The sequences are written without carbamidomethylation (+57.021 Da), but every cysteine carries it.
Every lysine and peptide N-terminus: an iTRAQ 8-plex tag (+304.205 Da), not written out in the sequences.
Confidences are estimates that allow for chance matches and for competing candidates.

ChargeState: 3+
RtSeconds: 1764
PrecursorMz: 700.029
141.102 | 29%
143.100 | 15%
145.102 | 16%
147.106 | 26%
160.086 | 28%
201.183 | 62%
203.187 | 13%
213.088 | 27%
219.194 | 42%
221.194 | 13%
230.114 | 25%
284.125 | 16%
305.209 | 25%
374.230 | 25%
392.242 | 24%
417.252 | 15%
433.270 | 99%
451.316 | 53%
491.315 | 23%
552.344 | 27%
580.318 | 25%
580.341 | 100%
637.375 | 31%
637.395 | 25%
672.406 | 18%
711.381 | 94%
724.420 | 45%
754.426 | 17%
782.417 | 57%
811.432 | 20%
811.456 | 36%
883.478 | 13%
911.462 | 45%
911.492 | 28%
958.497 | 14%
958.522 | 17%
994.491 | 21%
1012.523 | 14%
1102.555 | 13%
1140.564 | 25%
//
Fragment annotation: [(230.114, "internal TQ"), (433.270, "b1"), (451.316, "y1"), (552.344, "a2"), (580.341, "b2"), (637.375, "y3"), (711.381, "b3"), (724.420, "y4"), (754.426, "a4"), (782.417, "b4"), (811.456, "y5"), (911.462, "b5"), (958.522, "y6"), (994.491, "b6-H2O"), (1012.523, "b6"), (1140.564, "b7")]
Sequences that fit:
#1 QFMAETQFSSGEK | 99%
Mods: only the fixed ones; Intensity explained: 56%; Bonds covered: 11 of 12; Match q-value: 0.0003; Protein: Caprin-1 (Caprin1, Q60865); Taxon: Mus musculus; Precursor neutral mass: 2097.065 Da

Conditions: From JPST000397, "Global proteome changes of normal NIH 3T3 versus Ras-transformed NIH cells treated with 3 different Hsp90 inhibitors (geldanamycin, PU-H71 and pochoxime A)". The origin of the sample is Mus musculus. Experimental condition: material: cultured fibroblast cells; time: 24 h treatment; medium: DMEM with 10% fetal bovine serum; mixed in run: normal NIH-3T3 and Ras-transformed NIH-3T3 cells treated with vehicle (DMSO), geldanamycin, PU-H71 or pochoxime A. Proteolysis: trypsin. The data come from TripleTOF 5600.